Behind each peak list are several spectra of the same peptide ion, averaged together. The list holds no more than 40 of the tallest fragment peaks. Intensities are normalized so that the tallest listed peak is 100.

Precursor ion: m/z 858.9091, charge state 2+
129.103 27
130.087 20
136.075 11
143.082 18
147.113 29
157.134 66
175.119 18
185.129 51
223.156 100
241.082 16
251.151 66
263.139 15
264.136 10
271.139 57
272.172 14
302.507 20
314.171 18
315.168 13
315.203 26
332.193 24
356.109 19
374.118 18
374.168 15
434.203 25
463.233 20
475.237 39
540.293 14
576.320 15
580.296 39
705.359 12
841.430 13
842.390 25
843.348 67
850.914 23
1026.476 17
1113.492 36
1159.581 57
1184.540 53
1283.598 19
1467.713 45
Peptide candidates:
1) AIEEDPDNKELMGQK - 0.99
PTMs: none
Calculated monoisotopic mass: 1715.8036 Da
Cleavages seen: 8 of 14
Peak identities:
129.103 27 y1-H2O+
130.087 20 y1-NH3+
136.075 11 ?
143.082 18 ?
147.113 29 y1+
157.134 66 a2+
175.119 18 ?
185.129 51 b2+
223.156 100 ?
241.082 16 ?
251.151 66 ?
263.139 15 ?
264.136 10 ?
271.139 57 ?
272.172 14 ?
302.507 20 ?
314.171 18 b3+
315.168 13 y3-NH3+
315.203 26 ?
332.193 24 y3+
356.109 19 internal-EED-H2O
374.118 18 internal-EED
374.168 15 internal-ELM
434.203 25 ?
463.233 20 y4+
475.237 39 ?
540.293 14 ?
576.320 15 y5+
580.296 39 y10++
705.359 12 y6+
841.430 13 ?
842.390 25 ?
843.348 67 ?
850.914 23 ?
1026.476 17 ?
1113.492 36 ?
1159.581 57 y10+
1184.540 53 ?
1283.598 19 ?
1467.713 45 ?

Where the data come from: The material is from Escherichia coli. Fragmentation was carried out by HCD.